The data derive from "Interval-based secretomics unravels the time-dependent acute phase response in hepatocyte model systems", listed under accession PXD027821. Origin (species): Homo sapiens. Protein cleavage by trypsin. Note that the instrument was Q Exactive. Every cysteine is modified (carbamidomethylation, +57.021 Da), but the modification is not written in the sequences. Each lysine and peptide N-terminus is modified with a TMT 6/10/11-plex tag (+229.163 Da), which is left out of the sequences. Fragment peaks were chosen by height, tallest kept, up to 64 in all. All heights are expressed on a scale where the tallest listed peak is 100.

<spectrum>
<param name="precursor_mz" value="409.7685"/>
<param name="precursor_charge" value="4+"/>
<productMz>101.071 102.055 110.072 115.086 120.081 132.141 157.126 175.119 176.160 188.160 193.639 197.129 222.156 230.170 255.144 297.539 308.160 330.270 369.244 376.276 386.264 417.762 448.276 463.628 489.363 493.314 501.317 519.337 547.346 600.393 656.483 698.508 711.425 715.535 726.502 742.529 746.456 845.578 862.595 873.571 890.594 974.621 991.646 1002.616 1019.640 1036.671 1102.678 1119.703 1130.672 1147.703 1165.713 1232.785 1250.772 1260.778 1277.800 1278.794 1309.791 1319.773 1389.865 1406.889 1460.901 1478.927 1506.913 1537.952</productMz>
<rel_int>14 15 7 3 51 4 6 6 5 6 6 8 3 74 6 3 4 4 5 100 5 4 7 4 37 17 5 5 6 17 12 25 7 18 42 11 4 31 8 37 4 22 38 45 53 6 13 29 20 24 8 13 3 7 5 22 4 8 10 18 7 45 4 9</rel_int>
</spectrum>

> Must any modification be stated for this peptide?
Nope.

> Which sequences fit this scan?
1. RKFEQLK, probability 90%

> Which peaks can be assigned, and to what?
376.276 (y1), 230.170 (intact tag), 1019.640 (b4), 120.081 (imm. F), 1002.616 (b4-NH3), 726.502 (b2-NH3), 991.646 (a4), 489.363 (y2), 873.571 (b3-NH3), 1119.703 (a5), 1147.703 (b5), 1130.672 (b5-NH3), 715.535 (a2), 600.393 (y3-NH3), 102.055 (imm. E), 101.071 (imm. Q), 1232.785 (y6-H2O), 862.595 (a3), 1260.778 (b6), 193.639 (b1 2+), 501.317 (b4-H2O 2+), 386.264 (b1), 890.594 (b3), 746.456 (y4), 297.539 (b3 3+), 1250.772 (y6)

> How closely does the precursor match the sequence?
The calculated m/z equals 409.7683; accordingly, the error equals +0.5 ppm.